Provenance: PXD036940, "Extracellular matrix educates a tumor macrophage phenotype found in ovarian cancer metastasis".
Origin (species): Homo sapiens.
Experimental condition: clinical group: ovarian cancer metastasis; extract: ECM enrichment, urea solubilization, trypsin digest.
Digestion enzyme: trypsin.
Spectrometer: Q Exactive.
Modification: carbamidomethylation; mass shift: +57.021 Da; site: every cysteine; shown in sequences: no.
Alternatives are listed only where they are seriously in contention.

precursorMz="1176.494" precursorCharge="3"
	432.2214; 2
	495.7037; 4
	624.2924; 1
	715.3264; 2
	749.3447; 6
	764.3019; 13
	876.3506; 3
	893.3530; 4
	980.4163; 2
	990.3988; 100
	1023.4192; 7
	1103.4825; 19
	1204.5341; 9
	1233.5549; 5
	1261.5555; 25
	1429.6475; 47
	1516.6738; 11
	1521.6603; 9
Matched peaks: 432.2214 y4; 495.7037 y9^2+; 715.3264 y14^2+; 749.3447 internal PGYFHF; 764.3019 y7; 876.3506 b7; 893.3530 y8; 990.3988 y9; 1023.4192 b8; 1103.4825 y10; 1204.5341 y11; 1233.5549 b10; 1261.5555 y12; 1429.6475 y14; 1516.6738 y15; 1521.6603 b12
Putative peptide: (+43.01)-CAPGYFHFPLCQLCGCSPAGTLPEGCDEAGR [35%]
Observed mass: 3526.460 Da